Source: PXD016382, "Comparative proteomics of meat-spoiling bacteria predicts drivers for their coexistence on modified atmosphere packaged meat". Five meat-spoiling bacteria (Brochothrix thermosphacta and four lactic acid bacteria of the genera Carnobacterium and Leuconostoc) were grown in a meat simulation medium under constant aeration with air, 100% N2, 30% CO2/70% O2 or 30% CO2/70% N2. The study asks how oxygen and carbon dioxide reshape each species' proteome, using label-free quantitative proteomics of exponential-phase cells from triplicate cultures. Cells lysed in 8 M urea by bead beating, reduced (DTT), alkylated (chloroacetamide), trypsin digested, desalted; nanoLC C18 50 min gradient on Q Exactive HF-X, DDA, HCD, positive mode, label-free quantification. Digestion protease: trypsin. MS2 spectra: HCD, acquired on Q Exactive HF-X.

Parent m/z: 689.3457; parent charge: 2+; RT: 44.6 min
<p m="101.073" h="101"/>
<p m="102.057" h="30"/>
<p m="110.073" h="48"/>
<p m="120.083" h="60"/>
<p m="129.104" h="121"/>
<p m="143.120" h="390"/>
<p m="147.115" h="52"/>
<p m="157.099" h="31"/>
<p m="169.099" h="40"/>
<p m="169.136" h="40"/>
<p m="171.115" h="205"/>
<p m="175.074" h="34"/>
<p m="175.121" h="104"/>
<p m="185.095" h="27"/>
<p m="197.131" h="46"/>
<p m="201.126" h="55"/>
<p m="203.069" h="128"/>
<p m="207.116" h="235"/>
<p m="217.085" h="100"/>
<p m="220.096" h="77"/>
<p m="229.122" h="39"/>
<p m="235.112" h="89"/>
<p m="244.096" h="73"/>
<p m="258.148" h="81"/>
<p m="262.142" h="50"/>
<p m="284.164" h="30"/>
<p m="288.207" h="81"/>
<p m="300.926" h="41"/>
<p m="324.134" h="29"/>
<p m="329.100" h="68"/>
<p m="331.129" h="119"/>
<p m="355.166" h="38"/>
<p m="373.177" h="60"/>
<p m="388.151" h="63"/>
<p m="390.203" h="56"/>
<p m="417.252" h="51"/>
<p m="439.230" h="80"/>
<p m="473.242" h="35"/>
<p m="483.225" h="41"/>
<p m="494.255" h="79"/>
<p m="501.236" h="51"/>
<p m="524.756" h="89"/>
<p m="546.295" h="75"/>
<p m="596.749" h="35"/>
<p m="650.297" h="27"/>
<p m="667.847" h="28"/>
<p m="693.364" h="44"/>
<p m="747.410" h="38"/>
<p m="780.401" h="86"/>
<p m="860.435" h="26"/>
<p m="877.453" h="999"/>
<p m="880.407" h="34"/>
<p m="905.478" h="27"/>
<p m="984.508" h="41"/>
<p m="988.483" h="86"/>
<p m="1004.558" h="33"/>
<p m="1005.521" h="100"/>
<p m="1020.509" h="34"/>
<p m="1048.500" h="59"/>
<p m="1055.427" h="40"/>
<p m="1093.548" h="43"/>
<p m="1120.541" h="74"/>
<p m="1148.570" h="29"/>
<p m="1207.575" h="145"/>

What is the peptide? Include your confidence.
GISDQPSFEEIR
Match confidence: confident

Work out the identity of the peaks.
175.12 → y1
288.21 → y2
417.25 → y3
546.30 → y4
693.36 → y5
780.40 → y6
877.45 → y7
439.23 → y7(2+)
1005.52 → y8
1120.54 → y9
1207.58 → y10
171.12 → b2
258.15 → b3
373.18 → b4
501.24 → b5
988.48 → y8-17
494.26 → y8-18(2+)
355.17 → b4-18
483.23 → b5-18
143.12 → a2
473.24 → a5
157.10 → PS-28 internal
175.07 → SD-28 internal
185.10 → PS internal
201.13 → IS internal
203.07 → SD internal
207.12 → SF-28 internal
235.11 → SF internal
244.10 → DQ internal
331.13 → SDQ internal
101.07 → Q immonium
102.06 → E immonium
120.08 → F immonium

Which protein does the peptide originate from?
ATP synthase gamma chain (atpG, A0AAW9JUX2, Carnobacterium maltaromaticum), residues 156 to 167.

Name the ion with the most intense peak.
At m/z 877.453 the ion is y7, which denotes the last 7 residues (PSFEEIR), charge 1+.